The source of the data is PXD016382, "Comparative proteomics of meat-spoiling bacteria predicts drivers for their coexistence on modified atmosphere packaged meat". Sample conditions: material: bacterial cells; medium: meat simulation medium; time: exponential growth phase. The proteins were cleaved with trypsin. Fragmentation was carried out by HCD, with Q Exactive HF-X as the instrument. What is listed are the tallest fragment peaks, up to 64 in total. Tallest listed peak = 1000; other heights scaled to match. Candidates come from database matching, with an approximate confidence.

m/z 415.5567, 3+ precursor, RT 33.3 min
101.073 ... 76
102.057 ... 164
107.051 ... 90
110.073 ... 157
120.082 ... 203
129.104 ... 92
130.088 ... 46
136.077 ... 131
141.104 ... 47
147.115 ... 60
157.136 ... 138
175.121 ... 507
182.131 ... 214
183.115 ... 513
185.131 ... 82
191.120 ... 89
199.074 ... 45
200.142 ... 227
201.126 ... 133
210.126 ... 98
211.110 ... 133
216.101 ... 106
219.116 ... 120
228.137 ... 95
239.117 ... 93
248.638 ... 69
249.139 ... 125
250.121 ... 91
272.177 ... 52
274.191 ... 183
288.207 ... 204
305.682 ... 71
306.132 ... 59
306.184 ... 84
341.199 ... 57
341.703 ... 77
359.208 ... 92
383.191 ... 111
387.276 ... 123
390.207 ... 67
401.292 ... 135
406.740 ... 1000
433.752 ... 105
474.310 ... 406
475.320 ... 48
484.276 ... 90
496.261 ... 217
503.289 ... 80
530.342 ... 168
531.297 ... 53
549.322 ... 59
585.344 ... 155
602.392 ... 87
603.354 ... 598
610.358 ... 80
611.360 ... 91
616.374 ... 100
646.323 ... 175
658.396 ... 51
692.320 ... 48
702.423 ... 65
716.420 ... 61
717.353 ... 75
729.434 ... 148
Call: NYTHAQELIR (near certain, 99%)
Formula: C54H85N17O17 | Calculated mass: 1243.6309 Da | Precursor error: +13.9 ppm | Share of listed intensity explained: 22% | Measured neutral mass: 1243.648 Da
Explained peaks: y1+ 175.121; y2+ 288.207; y3+ 401.292; y4+ 530.342; y5+ 658.396; y6+ 729.434; y7++ 433.752; y8++ 484.276; a2+ 250.121; imm(Q) 101.073; imm(E) 102.057; imm(H) 110.073; imm(Y) 136.077
Looks chimeric with: QVESLVR (2+, m/z 415.74): b2+ 228.137; y2+ 274.191; y3+ 387.276; y4+ 474.310; y5+ 603.354; y6+ 702.423